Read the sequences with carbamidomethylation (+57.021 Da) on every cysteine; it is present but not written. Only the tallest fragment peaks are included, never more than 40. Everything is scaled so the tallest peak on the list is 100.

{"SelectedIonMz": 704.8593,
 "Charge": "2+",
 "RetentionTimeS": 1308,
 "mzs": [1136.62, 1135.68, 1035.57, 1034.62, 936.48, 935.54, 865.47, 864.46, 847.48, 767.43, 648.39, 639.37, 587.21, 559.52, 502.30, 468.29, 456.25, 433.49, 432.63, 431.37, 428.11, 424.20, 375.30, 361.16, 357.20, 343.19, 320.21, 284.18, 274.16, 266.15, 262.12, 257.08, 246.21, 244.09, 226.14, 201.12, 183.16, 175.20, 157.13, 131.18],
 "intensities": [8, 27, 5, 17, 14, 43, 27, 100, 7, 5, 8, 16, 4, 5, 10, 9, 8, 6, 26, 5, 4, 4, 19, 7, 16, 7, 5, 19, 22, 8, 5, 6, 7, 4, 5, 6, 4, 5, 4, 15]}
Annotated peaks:
y1 +R	175.20
y4 +NAA	431.37
y5 +A	502.30
y6 +H	639.37
y6(2+)	320.21
y7 +Q	767.43
y8 +P	864.46
y8(2+)	432.63
y9 +A	935.54
y9(2+)	468.29
y10 +V	1034.62
y11 +T	1135.68
y12(2+) +C	648.39
b2 +LC	274.16
b3 +T	375.30
y1-H2O	157.13
y8-NH3	847.48
y11-H2O(2+)	559.52
b3-H2O	357.20
b4-H2O	456.25
y8 M+1	865.47
y9 M+1	936.48
y10 M+1	1035.57
y11 M+1	1136.62
Possible sequences:
1. LCTVAPQHANAAR 0.99
Modifications: only the fixed ones
Formula: C58H97N21O18S
Cleavages seen: 10 of 12
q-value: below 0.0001
Species: Mycolicibacterium smegmatis
Precursor neutral mass: 1407.704 Da
Residues the ladder does not order: N10-A12

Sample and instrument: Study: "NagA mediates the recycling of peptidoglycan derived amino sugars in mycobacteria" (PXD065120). In terms of species, the sample is from Mycolicibacterium smegmatis. Protein cleavage by trypsin. Mass spectrometer: Orbitrap Fusion. MS2 resolution: low (0.5 m/z tolerance).